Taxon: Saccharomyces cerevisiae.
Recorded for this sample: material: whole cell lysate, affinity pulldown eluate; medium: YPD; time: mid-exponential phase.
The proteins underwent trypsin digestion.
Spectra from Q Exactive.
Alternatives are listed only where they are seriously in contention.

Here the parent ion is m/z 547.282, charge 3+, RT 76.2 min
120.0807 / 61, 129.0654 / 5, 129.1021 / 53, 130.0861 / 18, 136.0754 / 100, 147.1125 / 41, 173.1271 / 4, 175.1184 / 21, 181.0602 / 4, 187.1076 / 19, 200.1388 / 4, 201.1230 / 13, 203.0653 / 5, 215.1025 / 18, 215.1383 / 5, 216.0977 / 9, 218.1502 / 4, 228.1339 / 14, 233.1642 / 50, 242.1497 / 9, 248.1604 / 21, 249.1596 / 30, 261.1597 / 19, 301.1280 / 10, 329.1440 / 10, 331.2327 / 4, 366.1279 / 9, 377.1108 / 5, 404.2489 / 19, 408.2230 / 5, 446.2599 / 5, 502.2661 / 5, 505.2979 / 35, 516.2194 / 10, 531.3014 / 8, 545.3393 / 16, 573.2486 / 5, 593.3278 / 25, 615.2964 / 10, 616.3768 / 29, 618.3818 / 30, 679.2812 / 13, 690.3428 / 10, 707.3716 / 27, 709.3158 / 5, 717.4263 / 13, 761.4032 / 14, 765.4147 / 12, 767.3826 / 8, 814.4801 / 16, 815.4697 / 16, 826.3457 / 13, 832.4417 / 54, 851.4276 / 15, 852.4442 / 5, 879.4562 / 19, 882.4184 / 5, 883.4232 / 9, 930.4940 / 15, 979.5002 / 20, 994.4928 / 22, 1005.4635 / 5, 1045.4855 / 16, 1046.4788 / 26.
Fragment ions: y1 175.12, y4 545.34, y5 616.38, y6 717.43, y7 814.48, b2 216.10, b4 516.22, b5 679.28, b6 826.35, y3-NH3^2+ 200.14, immonium F 120.08, immonium Y 136.08
Top hit: TNYHYFPTAELKR, 90%
Elemental formula: C76H110N20O21 | Monoisotopic mass: 1638.8154 Da | Bond coverage: 8 of 12 | Protein match: Pro-apoptotic serine protease NMA111 (NMA111, P53920) | Order taken from the database: T1-N2, Y3-H4, E10-K12